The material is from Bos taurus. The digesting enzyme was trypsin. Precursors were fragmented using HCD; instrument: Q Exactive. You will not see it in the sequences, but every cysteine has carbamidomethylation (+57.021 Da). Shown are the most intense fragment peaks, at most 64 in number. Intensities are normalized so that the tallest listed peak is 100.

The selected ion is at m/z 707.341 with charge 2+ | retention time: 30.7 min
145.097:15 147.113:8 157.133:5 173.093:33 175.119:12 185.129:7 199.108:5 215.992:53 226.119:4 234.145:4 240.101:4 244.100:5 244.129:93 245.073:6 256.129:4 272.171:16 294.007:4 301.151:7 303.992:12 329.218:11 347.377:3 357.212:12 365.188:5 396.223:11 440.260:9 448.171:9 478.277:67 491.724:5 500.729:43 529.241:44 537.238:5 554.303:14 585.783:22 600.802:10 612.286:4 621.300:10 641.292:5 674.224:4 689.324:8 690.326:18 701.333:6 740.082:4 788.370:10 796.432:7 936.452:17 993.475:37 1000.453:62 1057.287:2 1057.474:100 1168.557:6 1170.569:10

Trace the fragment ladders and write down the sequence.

For the precursor at m/z 707.341 in charge state 2+, the neutral mass is 1412.667 Da.

From a start of water plus a proton (19.018), the y ions read from the C-terminal end:
y1 175.119: +156.101 = R
y2 272.171: +97.052 = P
y4 440.260: +168.089 = a mass that would fit A + P
y? 554.303: +114.043 = maybe N, or G + G
y? 701.333: +147.030 = M(+15.99)
y? 788.370: +87.037 = S
y? 1000.453: +212.083 = a mass that would fit D + P
y? 1057.474: +57.021 = G
y? 1170.569: +113.095 = L/I
Going from the last y ion to the whole peptide (MH+): 243.11 = a mass that would fit D + K, or G + W

Starting from a proton (1.007), the b series reads from the N-terminus:
b2 173.093: +172.086 = a mass that would fit A + T
b3 244.129: +71.036 = A
b4 357.212: +113.083 = L/I

That gives (172.086 Da)ALG(212.083 Da)SM[+15.9949](114.043 Da)(168.089 Da)PR; these steps do not settle the rest. L is written for L/I.

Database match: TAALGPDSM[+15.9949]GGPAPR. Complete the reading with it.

172.086 = TA (calculated 172.085)
212.083 = PD (calculated 212.080)
114.043 = GG (calculated 114.043)
168.089 = PA (calculated 168.090)
Its calculated mass is 1412.672 Da, and the precursor gives 1412.667.

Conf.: confident, 99%
Peak labels:
| m/z | ion |
|---|---|
| 175.119 | y1 +R |
| 272.171 | y2 +P |
| 440.260 | y4 +PA |
| 554.303 | y6 +GG |
| 701.333 | y7 +M[+15.9949] |
| 788.370 | y8 +S |
| 1000.453 | y10 +PD |
| 500.729 | y10^2+ |
| 1057.474 | y11 +G |
| 529.241 | y11^2+ |
| 1170.569 | y12 +L |
| 585.783 | y12^2+ |
| 621.300 | y13^2+ +A |
| 173.093 | b2 +TA |
| 244.129 | b3 +A |
| 357.212 | b4 +L |
| 936.452 | y10-CH4SO |
| 491.724 | y10-H2O^2+ |
| 993.475 | y11-CH4SO |
| 226.119 | b3-H2O |
| 396.223 | b5-H2O |
| 145.097 | a2 |
| 329.218 | a4 |
| 157.133 | int AL-CO |
| 185.129 | int AL |